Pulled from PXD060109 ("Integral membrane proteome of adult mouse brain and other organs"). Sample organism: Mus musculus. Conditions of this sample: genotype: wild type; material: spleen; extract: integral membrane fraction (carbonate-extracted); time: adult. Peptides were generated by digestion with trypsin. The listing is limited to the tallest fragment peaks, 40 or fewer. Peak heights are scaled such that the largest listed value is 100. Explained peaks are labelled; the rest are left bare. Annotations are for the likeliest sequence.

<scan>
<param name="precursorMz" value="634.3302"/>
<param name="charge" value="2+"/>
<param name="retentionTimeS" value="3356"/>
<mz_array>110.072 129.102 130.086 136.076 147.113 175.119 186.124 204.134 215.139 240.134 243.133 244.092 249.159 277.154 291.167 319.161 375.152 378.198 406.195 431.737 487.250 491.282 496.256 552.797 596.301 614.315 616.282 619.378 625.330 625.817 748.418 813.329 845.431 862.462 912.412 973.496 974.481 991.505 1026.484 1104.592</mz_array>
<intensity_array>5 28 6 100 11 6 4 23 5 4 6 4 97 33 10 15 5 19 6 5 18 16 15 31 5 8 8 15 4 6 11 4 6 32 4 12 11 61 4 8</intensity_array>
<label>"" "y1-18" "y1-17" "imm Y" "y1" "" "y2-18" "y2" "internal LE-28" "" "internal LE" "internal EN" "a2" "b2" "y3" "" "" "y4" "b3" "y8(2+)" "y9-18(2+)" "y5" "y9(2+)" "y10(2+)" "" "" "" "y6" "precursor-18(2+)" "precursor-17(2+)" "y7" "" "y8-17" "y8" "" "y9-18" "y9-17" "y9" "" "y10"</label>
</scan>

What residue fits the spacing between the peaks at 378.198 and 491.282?
Delta = 113.084; match: leucine or isoleucine (L/I) (residue mass 113.084).

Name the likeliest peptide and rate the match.
YLENEKLSSGK (almost certain, 99%)

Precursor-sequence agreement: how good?
The m/z calculates to 634.3301, so the error is +0.2 ppm.

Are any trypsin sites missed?
1 missed: after K6.